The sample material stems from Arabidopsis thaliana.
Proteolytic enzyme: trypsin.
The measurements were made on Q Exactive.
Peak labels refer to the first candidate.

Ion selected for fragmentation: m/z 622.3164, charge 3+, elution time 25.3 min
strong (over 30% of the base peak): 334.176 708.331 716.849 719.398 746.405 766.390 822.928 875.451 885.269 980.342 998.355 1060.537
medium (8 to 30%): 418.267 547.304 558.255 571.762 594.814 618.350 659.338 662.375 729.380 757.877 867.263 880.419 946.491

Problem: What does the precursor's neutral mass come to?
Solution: The neutral mass is 1863.927 Da, from (m/z − 1.00728) × 3.

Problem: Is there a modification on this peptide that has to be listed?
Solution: No, there is none to report.

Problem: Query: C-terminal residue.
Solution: K, lysine.

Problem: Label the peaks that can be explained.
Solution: 418.27 -> y4, 547.30 -> y5 +E, 618.35 -> y6 +A, 746.41 -> y7 +Q, 875.45 -> y8 +E, 946.49 -> y9 +A, 1060.54 -> y10 +N, 594.81 -> y11(2+) +K, 659.34 -> y12(2+) +E, 716.85 -> y13(2+) +D, 766.39 -> y14(2+) +V, 822.93 -> y15(2+) +L, 334.18 -> b3 +GYL, 729.38 -> y7-NH3, 708.33 -> y13-NH3(2+), 757.88 -> y14-NH3(2+)

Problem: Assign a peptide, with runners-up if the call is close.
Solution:
#1 GYLVDEKNAEQAEALSK (confidence 99%)